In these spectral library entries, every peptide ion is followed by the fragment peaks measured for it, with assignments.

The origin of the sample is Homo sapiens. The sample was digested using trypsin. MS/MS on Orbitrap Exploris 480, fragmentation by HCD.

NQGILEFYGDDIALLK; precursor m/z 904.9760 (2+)
120.081 | 138 = Imm-F
129.102 | 57 = y1-H2O
132.077 | 265
136.076 | 42 = Imm-Y
142.628 | 38
147.113 | 120 = y1
155.193 | 58
209.056 | 61
214.082 | 37
226.082 | 303 = b2-NH3
227.175 | 43 = int. IL
227.293 | 894
227.301 | 250
228.135 | 45
243.109 | 940 = b2
243.134 | 81 = int. LE
260.197 | 108 = y2
266.077 | 46
283.104 | 145 = b3-NH3
299.172 | 50 = int. QGI
300.130 | 999 = b3
327.167 | 44
341.218 | 109
351.166 | 43
367.234 | 35
368.193 | 106
373.281 | 120 = y3
378.178 | 38
379.162 | 56
385.220 | 242 = a4
395.229 | 68
396.188 | 140 = b4-NH3
413.215 | 432 = b4
413.240 | 59 = int. GILE
444.318 | 163 = y4
491.262 | 36
492.245 | 71
498.304 | 60 = a5
509.272 | 59 = b5-NH3
526.299 | 134 = b5
557.403 | 101 = y5
585.291 | 59
620.304 | 53
627.346 | 47 = a6
638.316 | 71 = b6-NH3
655.342 | 80 = b6
672.430 | 98 = y6
715.010 | 35
782.333 | 38
787.457 | 69 = y7
802.409 | 56 = b7
844.478 | 509 = y8
875.044 | 39
875.297 | 35
895.973 | 35 = p-H2O^2+
896.309 | 56
896.560 | 45
900.312 | 130
901.060 | 98
990.751 | 51
1007.541 | 524 = y9
1024.462 | 116
1137.547 | 43
1154.609 | 732 = y10
Assignment confidence: near certain, 99%

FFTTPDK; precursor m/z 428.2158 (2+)
120.081 | 712 = Imm-F
129.102 | 129 = y1-H2O
130.086 | 42 = y1-NH3
136.076 | 135
140.137 | 31
147.113 | 119 = y1
149.045 | 84
157.134 | 92
157.870 | 28
159.739 | 26
164.611 | 28
167.055 | 33
170.707 | 29
171.077 | 40
173.129 | 122
175.119 | 51
176.338 | 27
179.961 | 29
183.113 | 46
185.092 | 36
185.129 | 46
185.165 | 48
186.124 | 30
187.144 | 70
200.139 | 29
201.124 | 158
208.953 | 999
213.087 | 43
215.139 | 78
217.707 | 29
226.119 | 32
227.293 | 779
227.301 | 292
243.095 | 34
244.098 | 39
244.166 | 100
258.145 | 41
267.149 | 374 = a2
295.144 | 31 = b2
318.923 | 291
341.018 | 131
359.029 | 518
359.193 | 333 = y3
381.248 | 33
446.838 | 35
460.241 | 62 = y4
487.560 | 35
535.285 | 32
542.330 | 107
549.301 | 43
561.288 | 212 = y5
641.398 | 45
655.413 | 70
657.327 | 34
690.345 | 62 = y6-H2O
707.948 | 34
708.356 | 108 = y6
713.359 | 29
742.446 | 51
871.518 | 30
885.009 | 36
913.473 | 42
1153.524 | 32
Assignment confidence: near certain, 99%